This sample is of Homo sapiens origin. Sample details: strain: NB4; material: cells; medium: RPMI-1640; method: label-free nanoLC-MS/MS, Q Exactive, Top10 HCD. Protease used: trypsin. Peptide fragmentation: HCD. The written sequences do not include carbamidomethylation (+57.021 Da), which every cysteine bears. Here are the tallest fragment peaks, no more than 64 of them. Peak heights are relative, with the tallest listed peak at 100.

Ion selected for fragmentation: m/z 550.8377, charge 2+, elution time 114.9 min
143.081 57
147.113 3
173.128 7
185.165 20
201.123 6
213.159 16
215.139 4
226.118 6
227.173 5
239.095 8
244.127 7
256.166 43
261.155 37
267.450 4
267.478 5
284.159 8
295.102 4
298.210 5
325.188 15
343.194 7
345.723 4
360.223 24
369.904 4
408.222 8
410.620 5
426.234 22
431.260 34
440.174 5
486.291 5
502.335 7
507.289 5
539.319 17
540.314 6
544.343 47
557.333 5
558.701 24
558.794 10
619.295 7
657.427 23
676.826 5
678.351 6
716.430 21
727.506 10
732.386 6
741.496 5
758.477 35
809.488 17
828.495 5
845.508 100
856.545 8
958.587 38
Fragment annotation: y1 147.113; y2 261.155; y3 360.223; y4 431.260; y5 544.343; y6 657.427; y7 758.477; y8 845.508; y9 958.587; b1 143.081; b2 256.166; b3 343.194; b5 557.333; y2-17 244.127; b3-18 325.188; b4-18 426.234; b5-18 539.319; internal LS-28 173.128; internal LS 201.123; internal TL 215.139; internal LL 227.173; internal LLA 298.210
Best match: (carb)-VLSTLLAVNK - near certain
Modified residues: carbamylation on the N-terminus; Elemental formula: C49H89N13O15; Monoisotopic mass: 1099.6601 Da; Bond coverage: 9 of 9; Source protein: Rho guanine nucleotide exchange factor 6 (ARHGEF6, Q15052); Location: 99-108; Stretches of unproven order: none